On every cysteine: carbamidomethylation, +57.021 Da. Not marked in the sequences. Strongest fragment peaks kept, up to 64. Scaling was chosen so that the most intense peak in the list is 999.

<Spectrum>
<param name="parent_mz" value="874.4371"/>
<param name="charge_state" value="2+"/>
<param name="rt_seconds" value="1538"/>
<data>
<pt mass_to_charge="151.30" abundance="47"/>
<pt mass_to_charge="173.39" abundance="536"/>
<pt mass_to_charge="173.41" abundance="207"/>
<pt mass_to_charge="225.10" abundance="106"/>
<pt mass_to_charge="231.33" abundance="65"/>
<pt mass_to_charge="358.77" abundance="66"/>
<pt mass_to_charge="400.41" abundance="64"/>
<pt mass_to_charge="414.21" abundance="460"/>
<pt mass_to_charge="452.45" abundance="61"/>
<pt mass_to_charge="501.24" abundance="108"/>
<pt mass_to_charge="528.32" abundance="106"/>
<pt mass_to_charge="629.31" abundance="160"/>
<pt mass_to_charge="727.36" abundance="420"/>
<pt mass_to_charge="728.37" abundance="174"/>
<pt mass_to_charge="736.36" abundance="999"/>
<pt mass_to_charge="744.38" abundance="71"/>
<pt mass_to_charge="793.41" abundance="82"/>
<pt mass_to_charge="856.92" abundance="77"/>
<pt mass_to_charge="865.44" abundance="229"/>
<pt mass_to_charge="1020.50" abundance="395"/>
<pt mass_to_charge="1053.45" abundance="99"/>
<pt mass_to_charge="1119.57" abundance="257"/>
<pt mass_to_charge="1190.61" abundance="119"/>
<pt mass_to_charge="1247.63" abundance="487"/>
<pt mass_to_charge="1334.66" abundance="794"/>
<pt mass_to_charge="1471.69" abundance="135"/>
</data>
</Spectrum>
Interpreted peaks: 528.32 y5 | 744.38 y7 | 1020.50 y9 | 1119.57 y10 | 1190.61 y11 | 1247.63 y12 | 1334.66 y13 | 1471.69 y14 | 736.36 y14^2 | 414.21 b3 | 501.24 b4 | 629.31 b6 | 728.37 b7 | 727.36 y7-NH3 | 865.44 p-H2O^2 | 225.10 int HS
Suggested sequence: YLHSGAVFQ(deam)TDQGPVK, highly likely
Modified residues: deamidation on Q9
Formula: C79H118N20O25
Precursor error: +1.1 ppm
Intensity explained: 79%
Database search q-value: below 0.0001
Residues the ladder does not order: Y1-L2, F8-Q9, T10-D11, Q12-K16

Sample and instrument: The sample was prepared from Ferrimicrobium acidiphilum DSM 19497. The sample: run type: fraction series; strain: DSM 19497; material: cells; fraction: basic reverse phase fraction 09. Proteins were subjected to digestion with trypsin. Note that the data were acquired on Orbitrap Fusion with HCD fragmentation.